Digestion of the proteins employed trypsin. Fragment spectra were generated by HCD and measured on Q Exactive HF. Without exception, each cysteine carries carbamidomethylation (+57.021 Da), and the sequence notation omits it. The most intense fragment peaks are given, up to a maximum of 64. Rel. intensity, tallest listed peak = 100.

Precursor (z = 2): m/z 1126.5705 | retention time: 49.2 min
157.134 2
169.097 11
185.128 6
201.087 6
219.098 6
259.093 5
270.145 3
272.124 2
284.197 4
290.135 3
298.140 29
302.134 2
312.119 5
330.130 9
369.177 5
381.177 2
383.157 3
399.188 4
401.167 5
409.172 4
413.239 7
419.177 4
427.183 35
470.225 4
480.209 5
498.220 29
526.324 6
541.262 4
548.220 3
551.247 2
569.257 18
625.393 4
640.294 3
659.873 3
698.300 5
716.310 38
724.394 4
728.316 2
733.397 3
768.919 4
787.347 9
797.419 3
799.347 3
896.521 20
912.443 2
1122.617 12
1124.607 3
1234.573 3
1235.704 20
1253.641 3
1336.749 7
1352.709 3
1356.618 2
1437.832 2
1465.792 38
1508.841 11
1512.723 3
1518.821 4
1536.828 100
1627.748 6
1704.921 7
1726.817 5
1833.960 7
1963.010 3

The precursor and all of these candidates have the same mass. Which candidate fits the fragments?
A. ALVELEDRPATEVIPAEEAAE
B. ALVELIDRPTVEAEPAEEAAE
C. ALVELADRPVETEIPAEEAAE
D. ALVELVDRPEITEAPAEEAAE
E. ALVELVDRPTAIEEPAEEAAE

Select D (ALVELVDRPEITEAPAEEAAE). Counting the matched b and y ions gives 15 for A, 16 for B, 15 for C, 26 for D and 20 for E.

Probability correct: 0.99
Annotated peaks: b(14) 1536.83; b(13) 1465.79; y(7) 716.31; int(PAEE) 427.18; int(PAEEA) 498.22; int(EAP) 298.14; b(11) 1235.70; b(8) 896.52; int(PAEEAA) 569.26; b(10) 1122.62; int(AP) 169.10; a(14) 1508.84; y(8) 787.35; int(AEE) 330.13; b(17) 1833.96; b(16) 1704.92; b(12) 1336.75; b(4) 413.24; y(2) 219.10; b(5) 526.32; y(15) 1627.75; b(2) 185.13; y(2)-H2O 201.09; int(EAPA) 369.18; y(7)-H2O 698.30; y(4)-H2O 401.17; y(16) 1726.82; int(AEE-H2O) 312.12; int(EE) 259.09; b(13)-H2O++ 724.39; int(TEAP) 399.19; b(3) 284.20; b(14)++ 768.92; b(6) 625.39; b(14)-H2O 1518.82; y(4) 419.18; b(18) 1963.01; y(14) 1512.72; y(3) 290.14; b(13)++ 733.40; y(5) 548.22; b(12)-H2O++ 659.87; y(13) 1356.62; int(TEA) 302.13; a(2) 157.13; y(3)-H2O 272.12